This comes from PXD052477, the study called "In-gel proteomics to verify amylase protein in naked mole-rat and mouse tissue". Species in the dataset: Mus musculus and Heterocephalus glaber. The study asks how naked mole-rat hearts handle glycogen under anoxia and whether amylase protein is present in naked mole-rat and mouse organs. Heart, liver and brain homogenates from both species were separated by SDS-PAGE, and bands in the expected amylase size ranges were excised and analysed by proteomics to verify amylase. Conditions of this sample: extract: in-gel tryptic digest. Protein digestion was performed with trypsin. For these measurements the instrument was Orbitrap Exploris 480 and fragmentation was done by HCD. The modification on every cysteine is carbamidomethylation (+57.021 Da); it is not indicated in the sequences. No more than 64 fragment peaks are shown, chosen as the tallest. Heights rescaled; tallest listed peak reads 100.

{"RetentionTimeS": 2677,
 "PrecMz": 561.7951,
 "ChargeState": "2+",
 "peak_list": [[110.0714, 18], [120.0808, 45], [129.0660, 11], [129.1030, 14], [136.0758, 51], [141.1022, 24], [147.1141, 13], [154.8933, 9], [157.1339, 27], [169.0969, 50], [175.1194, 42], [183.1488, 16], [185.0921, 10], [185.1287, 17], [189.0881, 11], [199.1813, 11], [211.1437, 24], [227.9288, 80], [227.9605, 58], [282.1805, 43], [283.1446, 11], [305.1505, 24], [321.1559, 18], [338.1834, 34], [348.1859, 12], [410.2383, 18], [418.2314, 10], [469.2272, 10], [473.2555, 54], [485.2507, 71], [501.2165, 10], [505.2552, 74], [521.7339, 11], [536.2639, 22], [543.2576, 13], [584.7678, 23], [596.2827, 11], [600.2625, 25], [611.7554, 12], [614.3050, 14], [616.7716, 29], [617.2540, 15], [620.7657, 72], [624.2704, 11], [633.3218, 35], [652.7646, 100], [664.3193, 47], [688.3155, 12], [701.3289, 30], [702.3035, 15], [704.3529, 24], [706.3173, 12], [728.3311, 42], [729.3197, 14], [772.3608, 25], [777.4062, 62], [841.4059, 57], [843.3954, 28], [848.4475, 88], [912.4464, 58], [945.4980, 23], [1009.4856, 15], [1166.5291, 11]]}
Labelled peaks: Imm-F = 120.0808; y1 = 175.1194; a2 = 183.1488; b2 = 211.1437; b3 = 282.1805; PALQ internal = 410.2383; y3 = 469.2272; y8-CH4SO²⁺ = 473.2555; y8²⁺ = 505.2552; y4-CH4SO = 536.2639; y4 = 600.2625; y5 = 728.3311; y6-CH4SO = 777.4062; y6 = 841.4059; y7-CH4SO = 848.4475; y7 = 912.4464; y8-CH4SO = 945.4980; y8 = 1009.4856
Rank 1: LPALQMFM[+15.9949]R
P(correct): 70%
Also possible: LPALQM[+15.9949]FMR (30%)
Same sequence; the site is what is uncertain.